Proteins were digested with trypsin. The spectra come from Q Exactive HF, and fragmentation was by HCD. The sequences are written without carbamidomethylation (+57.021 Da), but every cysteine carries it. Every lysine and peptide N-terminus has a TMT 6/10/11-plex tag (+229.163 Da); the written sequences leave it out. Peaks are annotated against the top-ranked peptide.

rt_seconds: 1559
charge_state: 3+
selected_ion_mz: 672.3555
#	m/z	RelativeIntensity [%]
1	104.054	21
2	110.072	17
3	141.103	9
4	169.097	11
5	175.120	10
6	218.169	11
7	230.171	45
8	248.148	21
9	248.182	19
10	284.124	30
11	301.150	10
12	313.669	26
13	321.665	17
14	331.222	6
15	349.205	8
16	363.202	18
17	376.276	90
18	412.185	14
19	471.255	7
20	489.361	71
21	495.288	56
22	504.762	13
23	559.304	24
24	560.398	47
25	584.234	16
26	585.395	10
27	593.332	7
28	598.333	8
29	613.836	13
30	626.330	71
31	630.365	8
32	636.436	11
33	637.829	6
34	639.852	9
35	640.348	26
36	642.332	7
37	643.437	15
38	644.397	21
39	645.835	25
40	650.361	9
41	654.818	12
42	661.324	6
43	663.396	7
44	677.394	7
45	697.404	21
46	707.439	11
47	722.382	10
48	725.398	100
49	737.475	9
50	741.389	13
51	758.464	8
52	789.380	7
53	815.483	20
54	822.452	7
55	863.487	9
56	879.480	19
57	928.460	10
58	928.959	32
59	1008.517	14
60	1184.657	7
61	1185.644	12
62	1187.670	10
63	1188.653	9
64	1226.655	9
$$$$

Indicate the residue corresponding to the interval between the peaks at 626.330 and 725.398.
The spacing comes out at 99.068. That corresponds to valine (V), residue mass 99.068.

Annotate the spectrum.
376.276 is y1 | 489.361 is y2 | 560.398 is y3 | 707.439 is y4 | 879.480 is y6 | 645.835 is y10++ | 495.288 is b3 | 248.148 is b3++ | 626.330 is b4 | 313.669 is b4++ | 725.398 is b5 | 363.202 is b5++ | 822.452 is b6 | 1008.517 is b8 | 504.762 is b8++ | 654.818 is b11++ | 643.437 is y4-CH4SO | 758.464 is y5-CH4SO | 815.483 is y6-CH4SO | 1226.655 is y10-CH4SO | 613.836 is y10-CH4SO++ | 598.333 is a4 | 697.404 is a5 | 141.103 is PA-CO internal | 169.097 is PA internal | 284.124 is PAD internal | 412.185 is PADQ internal | 584.234 is PADQGD internal | 104.054 is immonium M | 110.072 is immonium H | 230.171 is intact tag

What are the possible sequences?
#1 AGHMVPADQGDM(+15.99)ALK	almost certain, 99%

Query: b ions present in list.
b3, b4, b5, b6, b8 and b11.

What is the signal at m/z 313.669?
Identity of m/z 313.669: b4++ - the first 4 residues (AGHM), charge 2+.

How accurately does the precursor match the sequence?
Compared with the calculated m/z (672.3533), the error amounts to +3.2 ppm.

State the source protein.
Retinoid-inducible serine carboxypeptidase (Scpep1, Q920A6), residues 429 to 443.